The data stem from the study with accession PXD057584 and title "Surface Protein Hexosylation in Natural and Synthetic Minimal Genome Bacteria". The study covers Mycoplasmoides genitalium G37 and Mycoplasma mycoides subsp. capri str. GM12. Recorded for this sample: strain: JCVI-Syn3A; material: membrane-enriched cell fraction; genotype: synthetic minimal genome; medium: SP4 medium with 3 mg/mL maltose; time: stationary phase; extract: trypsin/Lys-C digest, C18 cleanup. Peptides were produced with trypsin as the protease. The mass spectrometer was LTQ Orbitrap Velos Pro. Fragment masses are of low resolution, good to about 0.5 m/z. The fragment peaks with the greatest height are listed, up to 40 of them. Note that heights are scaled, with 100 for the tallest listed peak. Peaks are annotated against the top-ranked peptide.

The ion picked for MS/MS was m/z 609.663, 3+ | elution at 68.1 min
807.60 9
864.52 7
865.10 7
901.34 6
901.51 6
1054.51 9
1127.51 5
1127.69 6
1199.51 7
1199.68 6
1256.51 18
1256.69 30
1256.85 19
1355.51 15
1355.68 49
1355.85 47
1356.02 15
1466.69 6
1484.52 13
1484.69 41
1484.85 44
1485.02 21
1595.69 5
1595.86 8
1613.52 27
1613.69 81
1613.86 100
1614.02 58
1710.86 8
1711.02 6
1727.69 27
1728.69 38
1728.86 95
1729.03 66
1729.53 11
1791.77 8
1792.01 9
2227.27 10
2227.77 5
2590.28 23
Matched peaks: y14++ (807.60); y15++ (864.52); y8 (901.34); y10 (1127.69); y11 (1256.69); y12 (1355.68); y13-H2O (1466.69); y13 (1484.85); y14-H2O (1595.86); y14 (1613.86); y15-NH3 (1710.86); y15 (1727.69)
Peptide call: VNEEVEIIGLKEEPTK (prob. 0.90)
Mods: none
Formula: C80H135N19O29
Explained intensity: 31%
Backbone bonds with an ion: 7 of 15
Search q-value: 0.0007
From protein: Elongation factor Tu (tuf, Q6MU81)